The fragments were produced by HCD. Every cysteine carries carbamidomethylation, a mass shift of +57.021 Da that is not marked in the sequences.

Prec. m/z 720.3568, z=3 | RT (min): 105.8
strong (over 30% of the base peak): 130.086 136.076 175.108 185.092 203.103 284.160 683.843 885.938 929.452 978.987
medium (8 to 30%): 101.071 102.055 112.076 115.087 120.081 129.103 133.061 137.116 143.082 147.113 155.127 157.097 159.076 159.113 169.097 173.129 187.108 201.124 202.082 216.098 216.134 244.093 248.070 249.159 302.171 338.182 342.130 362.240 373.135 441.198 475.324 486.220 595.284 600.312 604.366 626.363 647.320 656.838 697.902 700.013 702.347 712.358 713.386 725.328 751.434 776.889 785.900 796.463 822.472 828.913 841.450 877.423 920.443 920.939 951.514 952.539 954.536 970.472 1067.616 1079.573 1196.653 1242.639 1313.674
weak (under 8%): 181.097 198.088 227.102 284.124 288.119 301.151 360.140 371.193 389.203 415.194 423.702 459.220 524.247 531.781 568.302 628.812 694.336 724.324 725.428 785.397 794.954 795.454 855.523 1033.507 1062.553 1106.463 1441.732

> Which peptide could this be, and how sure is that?
TTVSNSQQAYQEAFEISKK, probability 99%

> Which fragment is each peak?
ion	m/z
y1	147.113
y3	362.240
y4	475.324
y5	604.366
y6	751.434
y7	822.472
y8	951.514
y9	1079.573
y10	1242.639
y11	1313.674
y12	1441.732
y13 2+	785.397
y14 2+	828.913
y15 2+	885.938
y16 2+	929.452
y17 2+	978.987
b2	203.103
b3	302.171
b4	389.203
y1-H2O	129.103
y1-NH3	130.086
y9-NH3	1062.553
y9-NH3 2+	531.781
y12-H2O 2+	712.358
y13-NH3 2+	776.889
y15-NH3 2+	877.423
y16-H2O 2+	920.443
y16-NH3 2+	920.939
y17-NH3 2+	970.472
b2-H2O	185.092
b3-H2O	284.160
b4-H2O	371.193
b5-NH3	486.220
a2	175.108
internal-VS-CO	159.113
internal-VS-H2O	169.097
internal-TV-CO	173.129
internal-VS	187.108
internal-SQ-H2O	198.088
internal-TV	201.124
internal-SN	202.082
internal-SQ	216.098
internal-SK	216.134
internal-VSN	301.151
internal-SQQA	415.194
Imm-Q	101.071
Imm-E	102.055
Imm-F	120.081
Imm-Y	136.076
y13 2+ isotope	785.900

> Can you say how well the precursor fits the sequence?
The error is -2.6 ppm relative to the theoretical m/z of 720.3587.

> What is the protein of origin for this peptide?
14-3-3 protein beta/alpha (YWHAB, P31946), residues 142 to 160.

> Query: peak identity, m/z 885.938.
At m/z 885.938: y15 2+, corresponding to the last 15 residues (NSQQAYQEAFEISKK), charge 2+.